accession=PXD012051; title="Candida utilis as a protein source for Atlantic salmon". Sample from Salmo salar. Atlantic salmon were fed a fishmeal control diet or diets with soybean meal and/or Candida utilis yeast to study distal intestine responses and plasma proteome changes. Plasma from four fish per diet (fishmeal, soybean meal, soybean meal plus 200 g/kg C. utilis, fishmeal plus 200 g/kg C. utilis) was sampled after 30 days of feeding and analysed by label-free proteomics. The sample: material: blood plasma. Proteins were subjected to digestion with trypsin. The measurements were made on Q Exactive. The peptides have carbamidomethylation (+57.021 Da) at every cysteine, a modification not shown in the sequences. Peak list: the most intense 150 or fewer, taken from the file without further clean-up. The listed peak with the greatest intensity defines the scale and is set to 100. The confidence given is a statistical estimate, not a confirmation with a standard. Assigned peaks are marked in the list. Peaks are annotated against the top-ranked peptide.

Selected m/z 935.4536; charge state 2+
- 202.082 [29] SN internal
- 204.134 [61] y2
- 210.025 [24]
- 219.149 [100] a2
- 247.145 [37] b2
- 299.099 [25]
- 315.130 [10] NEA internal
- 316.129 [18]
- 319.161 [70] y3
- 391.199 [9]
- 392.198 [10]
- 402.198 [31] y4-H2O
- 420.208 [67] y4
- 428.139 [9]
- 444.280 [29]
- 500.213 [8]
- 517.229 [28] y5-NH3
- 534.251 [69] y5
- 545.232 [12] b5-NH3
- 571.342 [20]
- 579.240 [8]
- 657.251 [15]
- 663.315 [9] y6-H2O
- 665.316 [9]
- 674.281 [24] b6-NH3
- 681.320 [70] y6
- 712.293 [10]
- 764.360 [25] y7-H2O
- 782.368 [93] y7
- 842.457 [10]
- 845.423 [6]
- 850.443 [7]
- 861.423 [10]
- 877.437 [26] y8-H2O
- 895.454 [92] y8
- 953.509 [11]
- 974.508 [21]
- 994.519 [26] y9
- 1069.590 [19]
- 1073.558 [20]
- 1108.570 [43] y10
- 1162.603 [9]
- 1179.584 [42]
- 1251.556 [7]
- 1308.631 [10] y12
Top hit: FVSNNEANVLTFNTN(+0.98)GK [firm, 99%]
Modifications: deamidation on N15
Monoisotopic mass: 1868.8905 Da
Precursor mass error: +1.2 ppm
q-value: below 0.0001
Measured neutral mass: 1868.893 Da